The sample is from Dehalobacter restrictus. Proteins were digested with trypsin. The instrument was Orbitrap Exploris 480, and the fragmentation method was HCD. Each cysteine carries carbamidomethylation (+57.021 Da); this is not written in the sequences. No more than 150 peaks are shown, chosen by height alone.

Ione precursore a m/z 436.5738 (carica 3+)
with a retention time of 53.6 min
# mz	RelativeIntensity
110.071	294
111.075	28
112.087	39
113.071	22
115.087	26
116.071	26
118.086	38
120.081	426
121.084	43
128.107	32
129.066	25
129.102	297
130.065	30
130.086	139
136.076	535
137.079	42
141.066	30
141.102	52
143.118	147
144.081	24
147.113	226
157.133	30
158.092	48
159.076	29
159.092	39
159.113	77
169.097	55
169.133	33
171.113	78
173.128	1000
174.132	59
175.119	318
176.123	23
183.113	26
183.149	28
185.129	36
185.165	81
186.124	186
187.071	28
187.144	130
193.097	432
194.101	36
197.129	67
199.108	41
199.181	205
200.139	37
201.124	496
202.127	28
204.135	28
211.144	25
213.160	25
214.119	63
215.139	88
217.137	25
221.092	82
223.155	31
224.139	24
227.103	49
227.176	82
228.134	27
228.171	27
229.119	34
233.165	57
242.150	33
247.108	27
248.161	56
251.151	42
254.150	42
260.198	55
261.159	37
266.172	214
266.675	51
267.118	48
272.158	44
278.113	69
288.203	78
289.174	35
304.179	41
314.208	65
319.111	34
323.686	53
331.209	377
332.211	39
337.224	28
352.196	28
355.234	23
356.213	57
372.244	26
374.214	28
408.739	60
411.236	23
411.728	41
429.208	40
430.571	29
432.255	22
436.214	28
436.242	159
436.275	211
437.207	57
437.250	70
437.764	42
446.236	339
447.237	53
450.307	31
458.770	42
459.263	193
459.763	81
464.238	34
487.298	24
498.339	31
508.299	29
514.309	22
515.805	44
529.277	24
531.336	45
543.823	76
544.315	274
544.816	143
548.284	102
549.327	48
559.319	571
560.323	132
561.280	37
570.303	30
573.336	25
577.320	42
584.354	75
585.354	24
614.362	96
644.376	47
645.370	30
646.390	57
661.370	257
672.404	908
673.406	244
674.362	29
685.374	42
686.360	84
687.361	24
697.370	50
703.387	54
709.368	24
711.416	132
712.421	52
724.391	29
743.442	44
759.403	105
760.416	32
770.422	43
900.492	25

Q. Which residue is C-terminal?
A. Arginine, i.e. R.

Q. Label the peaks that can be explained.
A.
- immonium R-NH3, 112.087
- immonium Y, 136.076
- immonium Y M+1, 137.079
- y1-NH3, 158.092
- y1, 175.119
- y1 M+1, 176.123
- a2, 193.097
- a2 M+1, 194.101
- b2, 221.092
- y4^2+, 266.172
- y4^2+ M+1, 266.675
- b3, 278.113
- y5^2+, 323.686
- y6^2+, 352.196
- y7^2+, 408.739
- prec-H2O^3+, 430.571
- y8^2+, 459.263
- y8^2+ M+1, 459.763
- y4-NH3, 514.309
- y9^2+, 515.805
- y4, 531.336
- y10^2+, 544.315
- y10^2+ M+1, 544.816
- y6-H2O, 685.374
- y6-NH3, 686.360
- y6-NH3 M+1, 687.361
- y6, 703.387
- y8-NH3, 900.492

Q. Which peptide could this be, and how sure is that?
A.
1. GYGITLGN[Deamidated]SLRR: 99%

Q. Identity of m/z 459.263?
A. m/z 459.263 corresponds to y8^2+, i.e. the last 8 residues (TLGNSLRR), charge 2+.